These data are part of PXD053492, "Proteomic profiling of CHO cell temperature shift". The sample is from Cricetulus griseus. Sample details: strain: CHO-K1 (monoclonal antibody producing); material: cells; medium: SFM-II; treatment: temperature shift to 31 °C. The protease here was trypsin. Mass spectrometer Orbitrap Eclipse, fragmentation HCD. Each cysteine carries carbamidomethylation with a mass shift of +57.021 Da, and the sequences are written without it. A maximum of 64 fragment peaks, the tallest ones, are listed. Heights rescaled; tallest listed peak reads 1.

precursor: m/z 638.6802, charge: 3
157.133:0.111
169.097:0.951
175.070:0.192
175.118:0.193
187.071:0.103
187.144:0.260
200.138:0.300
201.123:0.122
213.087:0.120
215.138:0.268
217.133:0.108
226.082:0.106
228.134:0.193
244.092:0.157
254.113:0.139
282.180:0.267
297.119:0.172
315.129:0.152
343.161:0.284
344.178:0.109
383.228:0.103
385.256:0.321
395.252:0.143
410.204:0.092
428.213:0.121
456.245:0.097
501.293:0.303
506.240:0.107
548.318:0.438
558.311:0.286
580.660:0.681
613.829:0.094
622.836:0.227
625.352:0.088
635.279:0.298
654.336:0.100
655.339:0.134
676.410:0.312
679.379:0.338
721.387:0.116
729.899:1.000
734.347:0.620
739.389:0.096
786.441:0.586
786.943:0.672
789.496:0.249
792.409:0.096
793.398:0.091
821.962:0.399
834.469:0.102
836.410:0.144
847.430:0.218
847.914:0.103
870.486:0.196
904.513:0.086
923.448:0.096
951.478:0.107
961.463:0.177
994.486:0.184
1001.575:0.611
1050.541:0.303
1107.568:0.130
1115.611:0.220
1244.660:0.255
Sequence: SSPAITLENPDIKYPLR - almost certain
Formula: C86H140N22O27; Calculated monoisotopic mass: 1913.0258 Da; Precursor mass error: -3.7 ppm; Explained intensity: 68%; Cleavages seen: 14 of 16; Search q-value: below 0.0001; Stretches of unproven order: P15-L16
Marked peaks:
157.133:0.111 [?]
169.097:0.951 [int(PA)]
175.070:0.192 [b2]
175.118:0.193 [y1]
187.071:0.103 [?]
187.144:0.260 [int(IT-CO)]
200.138:0.300 [?]
201.123:0.122 [?]
213.087:0.120 [int(PD)]
215.138:0.268 [int(IT)]
217.133:0.108 [?]
226.082:0.106 [?]
228.134:0.193 [?]
244.092:0.157 [?]
254.113:0.139 [b3-H2O]
282.180:0.267 [int(PAI)]
297.119:0.172 [?]
315.129:0.152 [?]
343.161:0.284 [b4]
344.178:0.109 [?]
383.228:0.103 [int(PAIT)]
385.256:0.321 [y3]
395.252:0.143 [y6 2+]
410.204:0.092 [?]
428.213:0.121 [?]
456.245:0.097 [b5]
501.293:0.303 [y8 2+]
506.240:0.107 [?]
548.318:0.438 [y4]
558.311:0.286 [y9 2+]
580.660:0.681 [y15 3+]
613.829:0.094 [y10-H2O 2+]
622.836:0.227 [y10 2+]
625.352:0.088 [int(PAITLE)]
635.279:0.298 [?]
654.336:0.100 [?]
655.339:0.134 [?]
676.410:0.312 [y5]
679.379:0.338 [y11 2+]
721.387:0.116 [y12-NH3 2+]
729.899:1.000 [y12 2+]
734.347:0.620 [?]
739.389:0.096 [?]
786.441:0.586 [y13 2+]
786.943:0.672 [y13 2+ M+1]
789.496:0.249 [y6]
792.409:0.096 [?]
793.398:0.091 [?]
821.962:0.399 [y14 2+]
834.469:0.102 [?]
836.410:0.144 [?]
847.430:0.218 [?]
847.914:0.103 [?]
870.486:0.196 [y15 2+]
904.513:0.086 [y7]
923.448:0.096 [?]
951.478:0.107 [?]
961.463:0.177 [?]
994.486:0.184 [?]
1001.575:0.611 [y8]
1050.541:0.303 [?]
1107.568:0.130 [?]
1115.611:0.220 [y9]
1244.660:0.255 [y10]
Apparently also in the isolation window: ENALVQMADGSQAQLAMSHLNGHK/4 at m/z 638.31, with b2 244.09, b3 315.13, b4 428.21, b6 655.34, y7 792.41, y8 923.45, y9 994.49, y10 1107.57